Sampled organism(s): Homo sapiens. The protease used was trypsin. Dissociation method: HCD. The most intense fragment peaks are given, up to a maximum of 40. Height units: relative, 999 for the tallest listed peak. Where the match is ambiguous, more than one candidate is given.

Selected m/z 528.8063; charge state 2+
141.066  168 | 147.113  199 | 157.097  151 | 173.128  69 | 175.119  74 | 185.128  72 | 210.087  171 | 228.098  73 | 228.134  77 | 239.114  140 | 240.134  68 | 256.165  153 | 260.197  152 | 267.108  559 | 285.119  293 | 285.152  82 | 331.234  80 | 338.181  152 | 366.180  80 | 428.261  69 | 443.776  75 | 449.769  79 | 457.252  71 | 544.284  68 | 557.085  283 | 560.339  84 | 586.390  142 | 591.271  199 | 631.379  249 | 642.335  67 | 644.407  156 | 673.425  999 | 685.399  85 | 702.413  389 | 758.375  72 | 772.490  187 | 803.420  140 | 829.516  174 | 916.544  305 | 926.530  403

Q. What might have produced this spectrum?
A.
1) [Carbamyl]-PSGVSAALALK (confident)

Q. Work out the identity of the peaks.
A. 147.113: y1+, 260.197: y2+, 331.234: y3+, 586.390: y6+, 673.425: y7+, 772.490: y8+, 829.516: y9+, 916.544: y10+, 141.066: b1+, 228.098: b2+, 285.119: b3+, 449.769: y10-H2O++, 210.087: b2-H2O+, 267.108: b3-H2O+, 366.180: b4-H2O+, 157.097: GV internal, 185.128: AL internal, 256.165: AAL internal

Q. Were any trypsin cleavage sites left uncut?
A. There are none.

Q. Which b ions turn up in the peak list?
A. b1, b2 and b3.